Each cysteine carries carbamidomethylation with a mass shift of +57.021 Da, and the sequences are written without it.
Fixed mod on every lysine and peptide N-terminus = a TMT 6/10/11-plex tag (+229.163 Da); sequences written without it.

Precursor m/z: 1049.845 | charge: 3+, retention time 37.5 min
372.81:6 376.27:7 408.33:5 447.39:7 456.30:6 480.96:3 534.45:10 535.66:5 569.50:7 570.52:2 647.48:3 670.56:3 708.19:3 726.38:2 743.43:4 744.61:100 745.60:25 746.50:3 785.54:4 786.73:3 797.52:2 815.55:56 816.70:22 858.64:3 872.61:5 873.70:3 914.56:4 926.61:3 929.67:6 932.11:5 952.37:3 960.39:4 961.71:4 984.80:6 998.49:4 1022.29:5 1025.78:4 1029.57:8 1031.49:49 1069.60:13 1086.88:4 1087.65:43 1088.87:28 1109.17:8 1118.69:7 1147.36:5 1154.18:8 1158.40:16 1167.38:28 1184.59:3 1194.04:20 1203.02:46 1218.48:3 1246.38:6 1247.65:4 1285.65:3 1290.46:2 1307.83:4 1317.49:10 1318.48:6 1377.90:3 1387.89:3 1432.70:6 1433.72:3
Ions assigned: 376.27 (y1 +K), 447.39 (y2 +A), 534.45 (y3 +S), 647.48 (y4 +L), 744.61 (y5 +P), 372.81 (y5^2+), 815.55 (y6 +A), 408.33 (y6^2+), 914.56 (y7 +V), 1029.57 (y8 +D), 858.64 (y13^2+), 932.11 (y14^2+ +F), 456.30 (b2 +LI), 569.50 (b3 +L), 670.56 (b4 +T), 785.54 (b5 +D), 872.61 (b6 +S), 929.67 (b7 +G), 1087.65 (b9 +SA), 1184.59 (b10 +P), 1285.65 (b11 +T), 1432.70 (b12 +F), 1167.38 (b19^2+), 1203.02 (b20^2+ +A), 1307.83 (b22^2+ +PL), 1069.60 (b9-H2O), 1158.40 (b19-H2O^2+ or y9), 570.52 (b3 isotope), 745.60 (y5 isotope), 786.73 (b5 isotope), 816.70 (y6 isotope), 873.70 (b6 isotope), 1433.72 (b12 isotope)
Peptide matches:
  LILTDSGSAPTFCS[Phospho]DDEDVAPLSAK: 0.95
PTMs: phosphorylation on S14
Molecular formula: C127[13C]8H218N29[15N]2O50PS
Monoisotopic mass: 3146.5136 Da
Explained intensity: 68%
Backbone bonds with an ion: 18 of 24
Protein: Protein FAM193A (FAM193A, P78312)

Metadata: Species of origin: Homo sapiens. Sample details: strain: ALL-5 primary acute lymphoblastic leukemia cells; material: cells (G1 phase, elutriated); health: acute lymphoblastic leukemia; medium: Iscove's Modified Dulbecco's Medium with supplements; extract: phosphopeptide enriched (TiO2 and Fe-NTA). The proteins had been digested by trypsin. MS instrument: Orbitrap Fusion Lumos. MS2 resolution: low (0.5 m/z tolerance).